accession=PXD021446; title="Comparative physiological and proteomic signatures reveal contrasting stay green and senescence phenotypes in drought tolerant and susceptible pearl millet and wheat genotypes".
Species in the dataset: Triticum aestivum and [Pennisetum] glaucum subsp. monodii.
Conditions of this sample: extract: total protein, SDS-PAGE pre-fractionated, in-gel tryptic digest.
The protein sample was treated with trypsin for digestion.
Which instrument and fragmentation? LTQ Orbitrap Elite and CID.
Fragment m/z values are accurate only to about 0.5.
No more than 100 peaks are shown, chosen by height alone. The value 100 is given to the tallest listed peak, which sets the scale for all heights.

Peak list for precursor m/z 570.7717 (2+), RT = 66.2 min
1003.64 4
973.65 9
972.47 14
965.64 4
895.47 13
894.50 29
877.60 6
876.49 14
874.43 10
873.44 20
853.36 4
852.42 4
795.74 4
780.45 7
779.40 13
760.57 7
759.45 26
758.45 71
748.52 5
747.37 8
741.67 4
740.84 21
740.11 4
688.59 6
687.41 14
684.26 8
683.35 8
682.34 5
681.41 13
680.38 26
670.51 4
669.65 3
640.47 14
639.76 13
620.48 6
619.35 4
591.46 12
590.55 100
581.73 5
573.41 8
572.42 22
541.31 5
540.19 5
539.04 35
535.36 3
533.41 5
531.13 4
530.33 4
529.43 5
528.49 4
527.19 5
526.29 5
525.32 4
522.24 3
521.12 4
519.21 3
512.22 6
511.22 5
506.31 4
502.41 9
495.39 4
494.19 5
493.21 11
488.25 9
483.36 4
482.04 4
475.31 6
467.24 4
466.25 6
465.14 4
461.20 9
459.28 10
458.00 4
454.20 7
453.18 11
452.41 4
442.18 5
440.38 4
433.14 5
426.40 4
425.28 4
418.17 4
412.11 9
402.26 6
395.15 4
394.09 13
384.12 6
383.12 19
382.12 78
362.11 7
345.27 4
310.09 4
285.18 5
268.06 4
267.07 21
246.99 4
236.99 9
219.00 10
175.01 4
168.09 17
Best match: M[Oxidation]VDVDYNLR, near certain, 98%
Molecular formula: C48H77N13O17S
Theoretical neutral mass: 1139.5281 Da
Precursor error: +0.6 ppm
Intensity explained: 15%
Bonds covered: 5 of 8
Neutral mass: 1139.529 Da
Ions assigned:
y7	894.50
y5	680.38
y7-H2O	876.49
y7 M+1	895.47
y5 M+1	681.41
y6	779.40
a2	219.00
b4	461.20
b3	362.11
y6 M+1	780.45
y3	402.26
y7-H2O M+1	877.60
y1	175.01